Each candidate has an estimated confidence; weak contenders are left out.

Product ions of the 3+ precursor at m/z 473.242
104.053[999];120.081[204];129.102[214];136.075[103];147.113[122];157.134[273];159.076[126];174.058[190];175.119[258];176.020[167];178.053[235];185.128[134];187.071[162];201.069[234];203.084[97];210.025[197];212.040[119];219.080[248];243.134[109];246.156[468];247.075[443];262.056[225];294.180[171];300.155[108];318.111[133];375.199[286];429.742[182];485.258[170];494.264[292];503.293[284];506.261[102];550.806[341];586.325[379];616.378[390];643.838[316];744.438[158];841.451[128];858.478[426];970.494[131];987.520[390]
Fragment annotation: 175.119 is y1; 246.156 is y2; 375.199 is y3; 503.293 is y4; 616.378 is y5; 744.438 is y6; 858.478 is y7; 429.742 is y7²⁺; 987.520 is y8; 494.264 is y8²⁺; 550.806 is y9²⁺; 586.325 is y10²⁺; 643.838 is y11²⁺; 247.075 is b2; 318.111 is b3; 841.451 is y7-NH3; 970.494 is y8-NH3; 485.258 is y8-H2O²⁺; 219.080 is a2; 157.134 is int(AL-CO); 159.076 is int(DA-CO); 185.128 is int(AL); 187.071 is int(DA); 243.134 is int(LE); 300.155 is int(DAL); 104.053 is imm. M
First choice: MDALENQLKEAR, probability 0.99
Modifications: none | Molecular formula: C58H100N18O21S | Share of listed intensity explained: 76% | Backbone bonds with an ion: 11 of 11 | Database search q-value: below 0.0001 | Stretches of unproven order: none

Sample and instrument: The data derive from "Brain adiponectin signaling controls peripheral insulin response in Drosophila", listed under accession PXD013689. The sample analysed here came from Drosophila melanogaster. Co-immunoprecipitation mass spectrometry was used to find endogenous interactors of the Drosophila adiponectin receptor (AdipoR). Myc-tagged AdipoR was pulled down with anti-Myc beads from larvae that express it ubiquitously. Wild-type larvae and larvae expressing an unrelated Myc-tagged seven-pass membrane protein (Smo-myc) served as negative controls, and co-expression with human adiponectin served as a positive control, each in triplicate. The sample: material: whole larvae lysate; extract: anti-Myc immunoprecipitation. The protease used was trypsin. MS instrument: Q Exactive.